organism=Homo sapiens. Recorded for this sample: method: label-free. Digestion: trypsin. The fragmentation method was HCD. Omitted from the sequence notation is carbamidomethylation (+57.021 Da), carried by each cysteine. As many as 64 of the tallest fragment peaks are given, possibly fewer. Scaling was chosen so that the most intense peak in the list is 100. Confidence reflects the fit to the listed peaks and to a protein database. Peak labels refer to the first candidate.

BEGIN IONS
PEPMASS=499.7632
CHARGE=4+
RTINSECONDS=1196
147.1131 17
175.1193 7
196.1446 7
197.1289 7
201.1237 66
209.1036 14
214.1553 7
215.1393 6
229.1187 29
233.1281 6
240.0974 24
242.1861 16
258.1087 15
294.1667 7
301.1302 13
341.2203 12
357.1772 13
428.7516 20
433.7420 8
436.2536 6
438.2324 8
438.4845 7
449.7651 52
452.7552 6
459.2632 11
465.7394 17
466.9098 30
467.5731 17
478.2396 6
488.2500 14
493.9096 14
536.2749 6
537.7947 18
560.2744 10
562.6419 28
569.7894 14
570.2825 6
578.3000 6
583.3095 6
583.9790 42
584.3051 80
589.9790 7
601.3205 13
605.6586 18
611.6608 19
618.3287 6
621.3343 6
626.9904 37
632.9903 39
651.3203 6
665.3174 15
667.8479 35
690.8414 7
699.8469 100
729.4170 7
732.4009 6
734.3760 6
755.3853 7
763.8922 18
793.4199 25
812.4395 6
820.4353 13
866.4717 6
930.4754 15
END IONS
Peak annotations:
| m/z | ion |
|---|---|
| 147.1131 | y1 |
| 536.2749 | y4 |
| 665.3174 | y5 |
| 793.4199 | y6 |
| 930.4754 | y7 |
| 465.7394 | y7(2+) |
| 569.7894 | y9(2+) |
| 651.3203 | y10(2+) |
| 699.8469 | y11(2+) |
| 763.8922 | y12(2+) |
| 820.4353 | y13(2+) |
| 589.9790 | y14(3+) |
| 632.9903 | y15(3+) |
| 229.1187 | b2 |
| 357.1772 | b3 |
| 242.1861 | y2-18 |
| 601.3205 | y5-64 |
| 729.4170 | y6-64 |
| 866.4717 | y7-64 |
| 433.7420 | y7-64(2+) |
| 667.8479 | y11-64(2+) |
| 690.8414 | y11-18(2+) |
| 755.3853 | y12-17(2+) |
| 201.1237 | a2 |
| 734.3760 | int(PYHAHK) |
Putative peptide: VEQLKPYHAHKEEM(ox)IK (prob. 0.99)
Formula: C89H142N24O26S | Calculated mass: 1995.0248 Da | Precursor mass error: -0.5 ppm | Matched intensity: 45% | Cleavages seen: 12 of 15 | Organism: Homo sapiens | Order not fixed by the main ion series: H8-A9, E13-I15